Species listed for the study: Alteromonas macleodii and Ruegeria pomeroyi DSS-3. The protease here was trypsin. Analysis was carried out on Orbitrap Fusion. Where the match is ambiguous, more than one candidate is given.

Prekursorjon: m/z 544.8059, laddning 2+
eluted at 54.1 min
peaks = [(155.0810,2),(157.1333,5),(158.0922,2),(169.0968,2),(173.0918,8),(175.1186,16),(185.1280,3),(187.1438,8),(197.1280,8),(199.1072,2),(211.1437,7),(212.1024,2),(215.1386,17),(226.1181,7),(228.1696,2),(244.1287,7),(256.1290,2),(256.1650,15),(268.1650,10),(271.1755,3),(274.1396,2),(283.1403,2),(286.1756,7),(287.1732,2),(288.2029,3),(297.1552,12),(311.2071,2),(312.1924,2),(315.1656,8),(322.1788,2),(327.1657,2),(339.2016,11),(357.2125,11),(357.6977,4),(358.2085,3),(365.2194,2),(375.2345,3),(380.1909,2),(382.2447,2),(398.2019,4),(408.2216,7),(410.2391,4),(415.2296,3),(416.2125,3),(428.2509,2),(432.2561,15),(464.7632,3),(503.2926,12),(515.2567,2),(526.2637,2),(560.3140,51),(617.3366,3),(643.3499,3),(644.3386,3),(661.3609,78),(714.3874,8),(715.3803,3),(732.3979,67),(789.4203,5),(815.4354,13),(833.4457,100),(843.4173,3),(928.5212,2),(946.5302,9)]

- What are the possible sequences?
  AAITATGAGSIR, probability 99%

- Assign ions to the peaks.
  155.0810 int TA-H2O; 157.1333 int AI-CO; 158.0922 y1-NH3; 173.0918 int TA; 175.1186 y1; 185.1280 int AI; 187.1438 int IT-CO; 197.1280 int IT-H2O; 215.1386 int IT; 228.1696 a3; 256.1290 int TAT-H2O; 256.1650 b3; 268.1650 int AIT-H2O; 271.1755 y2-NH3; 274.1396 int TAT; 286.1756 int AIT; 288.2029 y2; 322.1788 y7-H2O++; 339.2016 b4-H2O; 357.2125 b4; 357.6977 y8-H2O++; 358.2085 y3-NH3; 375.2345 y3; 408.2216 y9-H2O++; 410.2391 b5-H2O; 415.2296 y4-NH3; 428.2509 b5; 432.2561 y4; 464.7632 y10-H2O++; 503.2926 y5; 560.3140 y6; 643.3499 y7-H2O; 644.3386 y7-NH3; 661.3609 y7; 732.3979 y8; 815.4354 y9-H2O; 833.4457 y9; 928.5212 y10-H2O; 946.5302 y10